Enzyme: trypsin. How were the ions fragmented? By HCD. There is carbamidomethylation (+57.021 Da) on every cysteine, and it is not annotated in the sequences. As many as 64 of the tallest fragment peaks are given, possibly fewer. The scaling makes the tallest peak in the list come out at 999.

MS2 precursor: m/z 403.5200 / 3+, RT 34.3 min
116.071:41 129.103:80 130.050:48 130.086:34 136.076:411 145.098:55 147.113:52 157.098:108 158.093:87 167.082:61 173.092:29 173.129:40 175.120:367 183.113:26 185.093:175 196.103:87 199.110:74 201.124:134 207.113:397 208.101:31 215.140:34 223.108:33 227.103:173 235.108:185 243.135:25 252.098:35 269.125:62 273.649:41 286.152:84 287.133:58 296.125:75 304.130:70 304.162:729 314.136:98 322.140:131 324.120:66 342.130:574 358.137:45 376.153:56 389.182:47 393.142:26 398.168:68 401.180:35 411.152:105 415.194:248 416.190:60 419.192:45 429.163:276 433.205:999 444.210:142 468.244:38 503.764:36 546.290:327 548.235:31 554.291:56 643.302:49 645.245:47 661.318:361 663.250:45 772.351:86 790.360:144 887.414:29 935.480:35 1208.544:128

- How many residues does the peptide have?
  10 residues.

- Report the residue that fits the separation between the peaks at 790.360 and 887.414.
  Gap 97.054: proline (P), residue mass 97.053.

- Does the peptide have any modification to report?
  Modifications to report: none.

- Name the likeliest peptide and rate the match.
  1. AYSPEDLEER 0.99

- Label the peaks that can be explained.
  136.076: imm(Y), 157.098: int(SP-CO), 158.093: y1-NH3, 167.082: int(SP-H2O), 175.120: y1, 185.093: int(SP), 199.110: int(PE-CO), 207.113: a2, 208.101: y3-H2O^2+, 215.140: int(LE-CO), 227.103: int(PE), 235.108: b2, 243.135: int(LE), 273.649: y4^2+, 286.152: y2-H2O, 287.133: y2-NH3, 296.125: int(SPE-H2O), 304.130: b3-H2O, 304.162: y2, 314.136: int(SPE), 322.140: b3, 324.120: int(PED-H2O), 342.130: int(PED), 401.180: b4-H2O, 415.194: y3-H2O, 419.192: b4, 429.163: int(SPED), 433.205: y3, 444.210: y7^2+, 546.290: y4, 548.235: b5, 643.302: y5-H2O, 661.318: y5, 772.351: y6-H2O, 790.360: y6, 887.414: y7, 1208.544: precursor

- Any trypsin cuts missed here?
  Count: 0.

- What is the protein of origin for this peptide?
  Gem-associated protein 6 (GEMIN6, Q8WXD5), residues 93 to 102.

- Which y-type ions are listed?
  y1, y2, y3, y4, y5, y6 and y7.